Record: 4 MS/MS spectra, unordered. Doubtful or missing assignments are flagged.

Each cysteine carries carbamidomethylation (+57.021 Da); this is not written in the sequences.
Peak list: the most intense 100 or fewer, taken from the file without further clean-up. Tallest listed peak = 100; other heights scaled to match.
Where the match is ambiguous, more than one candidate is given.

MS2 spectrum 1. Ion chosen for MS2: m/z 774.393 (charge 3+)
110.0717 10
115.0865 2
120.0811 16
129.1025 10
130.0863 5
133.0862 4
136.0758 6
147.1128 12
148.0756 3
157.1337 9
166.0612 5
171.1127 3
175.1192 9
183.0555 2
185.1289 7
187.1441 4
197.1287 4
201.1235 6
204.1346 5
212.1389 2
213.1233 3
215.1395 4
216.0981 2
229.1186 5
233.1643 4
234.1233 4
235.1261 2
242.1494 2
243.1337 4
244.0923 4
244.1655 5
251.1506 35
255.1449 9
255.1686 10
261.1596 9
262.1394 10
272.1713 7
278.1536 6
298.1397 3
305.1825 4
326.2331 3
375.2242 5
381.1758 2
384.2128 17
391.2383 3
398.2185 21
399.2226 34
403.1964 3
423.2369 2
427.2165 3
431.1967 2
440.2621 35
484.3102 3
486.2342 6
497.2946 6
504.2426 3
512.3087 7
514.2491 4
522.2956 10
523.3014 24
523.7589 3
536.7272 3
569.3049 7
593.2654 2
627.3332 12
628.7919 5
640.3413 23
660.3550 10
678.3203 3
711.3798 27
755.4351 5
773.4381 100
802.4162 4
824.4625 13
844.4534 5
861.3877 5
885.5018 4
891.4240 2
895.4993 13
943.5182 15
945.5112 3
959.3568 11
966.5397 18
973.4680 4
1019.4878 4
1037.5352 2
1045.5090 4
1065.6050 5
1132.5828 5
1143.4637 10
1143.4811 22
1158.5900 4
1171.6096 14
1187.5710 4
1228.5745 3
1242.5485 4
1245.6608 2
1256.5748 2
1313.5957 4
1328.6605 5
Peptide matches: {"ALPHSNS[Phospho]LQDLVAALAAEPAPR": "50%", "ALPHS[Phospho]NSLQDLVAALAAEPAPR": "45%"}
Same sequence; the site is what is uncertain.
Explained peaks, assuming the first: Imm-H = 110.0717 | a2 = 157.1337 | y1 = 175.1192 | b2 = 185.1289 | internal-VAA = 242.1494 | y2-NH3 = 255.1449 | y2 = 272.1713 | internal-AEP = 298.1397 | internal-DLVA = 399.2226 | y4-NH3 = 423.2369 | y4 = 440.2621 | y5 = 569.3049 | b11(2+) = 628.7919 | y6 = 640.3413 | b12(2+) = 678.3203 | y7 = 711.3798 | b8-H3PO4 = 802.4162 | y8 = 824.4625 | y9 = 895.4993 | y10 = 966.5397 | b10-H3PO4 = 1045.5090 | y11 = 1065.6050 | b10 = 1143.4811 | b11-H3PO4 = 1158.5900 | a11 = 1228.5745 | b11 = 1256.5748

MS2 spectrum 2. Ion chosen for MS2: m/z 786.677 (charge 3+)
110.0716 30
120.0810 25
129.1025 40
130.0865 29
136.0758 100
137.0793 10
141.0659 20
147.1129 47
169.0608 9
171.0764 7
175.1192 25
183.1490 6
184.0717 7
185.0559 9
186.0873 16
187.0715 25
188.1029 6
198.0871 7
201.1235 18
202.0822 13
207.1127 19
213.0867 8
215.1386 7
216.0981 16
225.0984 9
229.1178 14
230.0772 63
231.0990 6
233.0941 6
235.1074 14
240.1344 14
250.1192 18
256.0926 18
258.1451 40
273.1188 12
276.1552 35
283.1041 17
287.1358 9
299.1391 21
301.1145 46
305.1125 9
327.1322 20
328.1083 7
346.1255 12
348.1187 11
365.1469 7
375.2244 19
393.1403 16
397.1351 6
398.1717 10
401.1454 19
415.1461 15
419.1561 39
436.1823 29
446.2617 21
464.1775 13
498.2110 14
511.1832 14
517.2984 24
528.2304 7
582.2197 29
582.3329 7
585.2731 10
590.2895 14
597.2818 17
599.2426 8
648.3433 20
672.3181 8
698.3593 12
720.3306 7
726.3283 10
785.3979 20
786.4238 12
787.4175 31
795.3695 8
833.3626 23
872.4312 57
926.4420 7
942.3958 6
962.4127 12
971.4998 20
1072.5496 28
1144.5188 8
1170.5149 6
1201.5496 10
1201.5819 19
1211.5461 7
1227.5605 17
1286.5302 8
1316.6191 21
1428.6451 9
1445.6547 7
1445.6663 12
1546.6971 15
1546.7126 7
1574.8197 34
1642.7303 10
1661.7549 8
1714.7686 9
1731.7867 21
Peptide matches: {"ANN[Deamidated]YYANTEDETVSHMAAVEK": "80%", "AN[Deamidated]NYYANTEDETVSHMAAVEK": "20%"}
Same sequence; the site is what is uncertain.
Explained peaks, assuming the first: Imm-H = 110.0716 | y1-H2O = 129.1025 | y1-NH3 = 130.0865 | Imm-Y = 136.0758 | Imm-Y iso1 = 137.0793 | y1 = 147.1129 | b2-NH3 = 169.0608 | b2 = 186.0873 | internal-NT-CO = 188.1029 | internal-NT-H2O = 198.0871 | internal-TV = 201.1235 | internal-NN[Deamidated]-CO = 202.0822 | internal-YA-CO = 207.1127 | internal-TE-H2O = 213.0867 | internal-NT = 216.0981 | internal-SH = 225.0984 | internal-VE = 229.1178 | internal-NN[Deamidated] = 230.0772 | internal-TE = 231.0990 | internal-YA = 235.1074 | y2-H2O = 258.1451 | a3 = 273.1188 | y2 = 276.1552 | b3-H2O = 283.1041 | internal-ANT = 287.1358 | internal-YY-CO = 299.1391 | b3 = 301.1145 | internal-YY = 327.1322 | internal-TED = 346.1255 | y3 = 375.2244 | internal-NN[Deamidated]Y = 393.1403 | internal-YYA = 398.1717 | a4 = 436.1823 | y4 = 446.2617 | b4 = 464.1775 | y5 = 517.2984 | y6 = 648.3433 | y8 = 872.4312 | y9 = 971.4998 | y10 = 1072.5496 | y11 = 1201.5819 | y12 = 1316.6191 | y13-NH3 = 1428.6451 | y13 = 1445.6547 | y14 = 1546.7126 | y15-H2O = 1642.7303 | y16-NH3 = 1714.7686 | y16 = 1731.7867

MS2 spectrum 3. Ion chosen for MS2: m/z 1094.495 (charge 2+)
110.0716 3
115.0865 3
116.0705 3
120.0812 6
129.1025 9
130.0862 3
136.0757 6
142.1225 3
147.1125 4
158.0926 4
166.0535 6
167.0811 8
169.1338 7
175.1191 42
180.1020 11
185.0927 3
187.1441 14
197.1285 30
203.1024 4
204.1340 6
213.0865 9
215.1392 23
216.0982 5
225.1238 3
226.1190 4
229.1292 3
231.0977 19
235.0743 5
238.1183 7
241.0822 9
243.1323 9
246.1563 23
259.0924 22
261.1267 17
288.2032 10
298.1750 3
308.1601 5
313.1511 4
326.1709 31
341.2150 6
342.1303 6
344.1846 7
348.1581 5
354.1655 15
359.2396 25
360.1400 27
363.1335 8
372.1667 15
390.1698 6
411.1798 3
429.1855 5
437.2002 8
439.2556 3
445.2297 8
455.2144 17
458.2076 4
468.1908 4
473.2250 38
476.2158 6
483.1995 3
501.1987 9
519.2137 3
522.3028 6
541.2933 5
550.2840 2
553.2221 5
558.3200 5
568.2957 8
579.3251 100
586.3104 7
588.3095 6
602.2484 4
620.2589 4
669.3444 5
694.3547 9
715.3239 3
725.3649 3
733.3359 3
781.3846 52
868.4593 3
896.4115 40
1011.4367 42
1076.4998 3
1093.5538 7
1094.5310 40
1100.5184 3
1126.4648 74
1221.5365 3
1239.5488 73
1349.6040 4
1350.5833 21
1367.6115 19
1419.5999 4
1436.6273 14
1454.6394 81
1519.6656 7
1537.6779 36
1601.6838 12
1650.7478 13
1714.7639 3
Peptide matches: {"LTEELM[Oxidation]SQLDDDSDGYLAR picked at isotope +1": "99%"}
Mods: oxidation on M6
Bonds covered: 17 of 18
Explained peaks: Imm-Y = 136.0757 | y1-NH3 = 158.0926 | y1 = 175.1191 | a2 = 187.1441 | b2-H2O = 197.1285 | internal-TE-CO = 203.1024 | internal-TE-H2O = 213.0865 | b2 = 215.1392 | internal-SQ = 216.0982 | internal-EL-H2O = 225.1238 | y2-NH3 = 229.1292 | internal-TE = 231.0977 | internal-M[Oxidation]S = 235.0743 | internal-EE-H2O = 241.0822 | internal-EL = 243.1323 | y2 = 246.1563 | internal-EE = 259.0924 | internal-LM[Oxidation] = 261.1267 | b3-H2O = 326.1709 | internal-TEE-H2O = 342.1303 | b3 = 344.1846 | internal-LM[Oxidation]S = 348.1581 | y3 = 359.2396 | internal-TEE = 360.1400 | internal-M[Oxidation]SQ = 363.1335 | internal-ELM[Oxidation] = 390.1698 | a4 = 445.2297 | b4-H2O = 455.2144 | b4 = 473.2250 | internal-LM[Oxidation]SQ = 476.2158 | internal-EELM[Oxidation] = 519.2137 | y4 = 522.3028 | b5-H2O = 568.2957 | y5 = 579.3251 | b5 = 586.3104 | b6-CH4SO = 669.3444 | y6 = 694.3547 | y7 = 781.3846 | y8 = 896.4115 | y9 = 1011.4367 | y10 = 1126.4648 | y11-H2O = 1221.5365 | y11 = 1239.5488 | y12-H2O = 1349.6040 | y12-NH3 = 1350.5833 | y12 = 1367.6115 | y13-H2O = 1436.6273 | y13 = 1454.6394 | y14-CH4SO = 1537.6779 | y14 = 1601.6838 | y15 = 1714.7639

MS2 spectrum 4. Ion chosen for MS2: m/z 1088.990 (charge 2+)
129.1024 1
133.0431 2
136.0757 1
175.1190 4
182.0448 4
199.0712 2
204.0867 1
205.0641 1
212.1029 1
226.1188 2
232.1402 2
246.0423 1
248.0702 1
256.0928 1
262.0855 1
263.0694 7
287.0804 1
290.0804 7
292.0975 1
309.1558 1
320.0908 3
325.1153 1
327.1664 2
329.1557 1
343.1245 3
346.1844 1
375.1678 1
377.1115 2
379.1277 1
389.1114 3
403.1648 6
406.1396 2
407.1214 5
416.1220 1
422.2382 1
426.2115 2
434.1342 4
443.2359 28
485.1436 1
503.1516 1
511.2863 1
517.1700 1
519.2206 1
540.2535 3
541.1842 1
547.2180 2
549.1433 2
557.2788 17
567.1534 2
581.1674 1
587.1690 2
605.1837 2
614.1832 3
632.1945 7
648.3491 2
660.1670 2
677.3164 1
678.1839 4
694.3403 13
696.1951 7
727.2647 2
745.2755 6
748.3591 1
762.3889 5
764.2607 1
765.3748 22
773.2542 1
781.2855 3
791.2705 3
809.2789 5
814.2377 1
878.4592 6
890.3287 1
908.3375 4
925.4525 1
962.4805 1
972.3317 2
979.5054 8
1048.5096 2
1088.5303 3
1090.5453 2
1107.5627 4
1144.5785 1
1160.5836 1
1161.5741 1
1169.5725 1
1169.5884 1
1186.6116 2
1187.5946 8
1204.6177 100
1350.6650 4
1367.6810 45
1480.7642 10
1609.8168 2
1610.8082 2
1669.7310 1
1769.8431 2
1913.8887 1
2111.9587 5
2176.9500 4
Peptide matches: {"DM[Oxidation]GSCEIYPQTIAHNPNGR picked at isotope +1": "90%"}
Mods: oxidation on M2
Bonds covered: 17 of 18
Explained peaks: Imm-C(cam) = 133.0431 | Imm-Y = 136.0757 | y1 = 175.1190 | b2-CH4SO = 199.0712 | internal-M[Oxidation]G = 205.0641 | internal-NP = 212.1029 | internal-PQ = 226.1188 | y2 = 232.1402 | internal-SC = 248.0702 | b3-CH4SO = 256.0928 | internal-CE-CO = 262.0855 | b2 = 263.0694 | internal-CE = 290.0804 | a3 = 292.0975 | internal-PQT-H2O = 309.1558 | b3 = 320.0908 | internal-PQT = 327.1664 | y3-NH3 = 329.1557 | b4-CH4SO = 343.1245 | y3 = 346.1844 | internal-SCE = 377.1115 | a4 = 379.1277 | b4-H2O = 389.1114 | internal-CEI = 403.1648 | b4 = 407.1214 | y4-NH3 = 426.2115 | internal-GSCE = 434.1342 | y4 = 443.2359 | b5-CH4SO = 503.1516 | internal-PQTIA = 511.2863 | y5-NH3 = 540.2535 | b5-H2O = 549.1433 | y5 = 557.2788 | b5 = 567.1534 | b6-CH4SO = 632.1945 | internal-PQTIAH = 648.3491 | y6-NH3 = 677.3164 | b6-H2O = 678.1839 | y6 = 694.3403 | b6 = 696.1951 | y7 = 765.3748 | a7 = 781.2855 | b7-H2O = 791.2705 | b7 = 809.2789 | y8 = 878.4592 | y9-NH3 = 962.4805 | y9 = 979.5054 | y10 = 1107.5627 | y11-H2O = 1186.6116 | y11-NH3 = 1187.5946 | y11 = 1204.6177 | y12-NH3 = 1350.6650 | y12 = 1367.6810 | y13 = 1480.7642 | y14 = 1609.8168 | y14 iso1 = 1610.8082 | b15-CH4SO = 1669.7310 | y15 = 1769.8431 | y17 = 1913.8887

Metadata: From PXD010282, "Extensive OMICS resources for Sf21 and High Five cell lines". Species in the dataset: Spodoptera frugiperda and Trichoplusia ni. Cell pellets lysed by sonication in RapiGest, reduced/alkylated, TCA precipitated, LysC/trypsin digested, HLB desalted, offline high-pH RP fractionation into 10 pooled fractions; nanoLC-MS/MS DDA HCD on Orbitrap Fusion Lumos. Cleaved with trypsin. The software merged each recognised isotope cluster into one peak at charge 1.